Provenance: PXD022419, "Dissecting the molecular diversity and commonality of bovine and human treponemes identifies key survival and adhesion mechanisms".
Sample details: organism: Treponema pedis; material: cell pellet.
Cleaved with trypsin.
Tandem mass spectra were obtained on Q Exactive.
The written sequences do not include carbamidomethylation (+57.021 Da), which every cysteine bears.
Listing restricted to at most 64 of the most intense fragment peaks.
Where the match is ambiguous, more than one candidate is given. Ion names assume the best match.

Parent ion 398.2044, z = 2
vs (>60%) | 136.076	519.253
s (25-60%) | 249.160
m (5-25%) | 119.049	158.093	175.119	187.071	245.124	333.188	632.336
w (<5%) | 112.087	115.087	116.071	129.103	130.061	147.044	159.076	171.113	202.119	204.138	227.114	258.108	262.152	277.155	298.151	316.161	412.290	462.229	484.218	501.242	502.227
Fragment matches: {"175.12": "y1", "262.15": "y2", "333.19": "y3", "462.23": "y4", "519.25": "y5", "632.34": "y6", "277.16": "b2", "158.09": "y1-NH3", "245.12": "y2-NH3", "501.24": "y5-H2O", "502.23": "y5-NH3", "249.16": "a2", "159.08": "int. AS", "171.11": "int. LG", "187.07": "int. GE", "258.11": "int. GEA", "112.09": "imm(R-NH3)", "136.08": "imm(Y)"}
Shortlist:
  YLGEASR 0.99
Cleavages seen: 6 of 6
Protein match: Glycine reductase complex proprotein GrdE2 (grdE-2, S6A1E5)
Precursor neutral mass: 794.394 Da
Order not shown by the fragments: none